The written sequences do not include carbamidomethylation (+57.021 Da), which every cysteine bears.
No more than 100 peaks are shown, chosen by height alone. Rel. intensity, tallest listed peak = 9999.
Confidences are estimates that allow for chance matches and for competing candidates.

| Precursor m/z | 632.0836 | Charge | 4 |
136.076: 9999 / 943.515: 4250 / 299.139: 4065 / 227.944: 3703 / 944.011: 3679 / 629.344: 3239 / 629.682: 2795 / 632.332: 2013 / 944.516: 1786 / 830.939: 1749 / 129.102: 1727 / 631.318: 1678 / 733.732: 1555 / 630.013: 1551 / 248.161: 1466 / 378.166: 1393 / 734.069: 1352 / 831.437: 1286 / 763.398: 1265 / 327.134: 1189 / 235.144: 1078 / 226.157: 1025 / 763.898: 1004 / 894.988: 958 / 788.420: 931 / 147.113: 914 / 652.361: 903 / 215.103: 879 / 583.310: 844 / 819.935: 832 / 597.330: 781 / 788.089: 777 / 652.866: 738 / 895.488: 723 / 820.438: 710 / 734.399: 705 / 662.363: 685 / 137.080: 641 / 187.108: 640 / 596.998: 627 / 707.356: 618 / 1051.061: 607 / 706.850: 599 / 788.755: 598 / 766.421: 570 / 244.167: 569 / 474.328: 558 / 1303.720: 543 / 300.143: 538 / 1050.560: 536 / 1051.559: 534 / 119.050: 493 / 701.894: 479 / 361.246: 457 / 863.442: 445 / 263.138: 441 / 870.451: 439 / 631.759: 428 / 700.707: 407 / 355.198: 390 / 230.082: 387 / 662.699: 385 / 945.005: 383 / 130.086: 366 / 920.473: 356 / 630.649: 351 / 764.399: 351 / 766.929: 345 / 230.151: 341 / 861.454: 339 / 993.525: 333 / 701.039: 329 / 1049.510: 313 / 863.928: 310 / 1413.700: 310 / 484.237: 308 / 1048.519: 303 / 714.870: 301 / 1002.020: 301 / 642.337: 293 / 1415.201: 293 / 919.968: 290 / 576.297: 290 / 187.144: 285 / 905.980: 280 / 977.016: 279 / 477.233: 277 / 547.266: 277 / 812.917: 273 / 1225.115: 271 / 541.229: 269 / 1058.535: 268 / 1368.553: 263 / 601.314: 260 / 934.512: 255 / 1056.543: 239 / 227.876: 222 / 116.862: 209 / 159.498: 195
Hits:
#1 YYVDVPKEEVPFRYHELITK: near certain, 99%
Calculated mass: 2524.3002 Da | Precursor mass error: +2.0 ppm | Matched intensity: 74% | Cleavages seen: 14 of 19 | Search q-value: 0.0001 | Source protein: Tubulin-specific chaperone cofactor E-like protein (Tbcel, G5APF3) | Location: 307-326 | Protein's organism: Heterocephalus glaber | Neutral mass: 2524.305 Da | Stretches of unproven order: P11-E16
Peak identities: 136.076 [Imm-Y], 943.515 [y15++], 299.139 [a2], 944.011 [y15++ 13C], 629.344 [y15+++], 629.682 [y15+++ 13C], 944.516 [y15++ 13C2], 830.939 [y13++], 129.102 [y1-H2O], 733.732 [y18+++], 630.013 [y15+++ 13C2], 248.161 [y2], 378.166 [YVD internal], 734.069 [y18+++ 13C], 831.437 [y13++ 13C], 327.134 [b2], 235.144 [YV-CO internal], 226.157 [PK internal], 894.988 [y14++], 788.420 [y19+++ 13C], 147.113 [y1], 652.361 [y10++], 215.103 [VD internal], 583.310 [PKEEV internal], 597.330 [y14+++ 13C], 788.089 [y19+++], 652.866 [y10++ 13C], 895.488 [y14++ 13C], 734.399 [y18+++ 13C2], 662.363 [y16+++], 137.080 [Imm-Y 13C], 187.108 [VD-CO internal], 596.998 [y14+++], 1051.061 [y17++ 13C], 788.755 [y19+++ 13C2], 766.421 [y12++], 474.328 [y4], 1303.720 [y10], 300.143 [a2 13C], 1050.560 [y17++], 1051.559 [y17++ 13C2], 701.894 [y11++], 361.246 [y3], 263.138 [YV internal], 700.707 [y17+++], 355.198 [PKE internal], 662.699 [y16+++ 13C], 130.086 [y1-NH3], 766.929 [y12++ 13C], 230.151 [y2-H2O], 701.039 [y17+++ 13C], 484.237 [PKEE internal], 477.233 [YVDV internal], 541.229 [b4], 934.512 [y15-H2O++]

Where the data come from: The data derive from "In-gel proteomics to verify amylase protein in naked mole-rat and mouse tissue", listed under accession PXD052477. Species listed for the study: Mus musculus and Heterocephalus glaber. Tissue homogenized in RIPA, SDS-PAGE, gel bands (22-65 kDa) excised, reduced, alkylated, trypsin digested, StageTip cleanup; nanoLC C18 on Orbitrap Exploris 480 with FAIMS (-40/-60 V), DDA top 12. Conditions of this sample: extract: in-gel tryptic digest. Proteins were digested with trypsin. Run on Orbitrap Exploris 480, fragmented with HCD.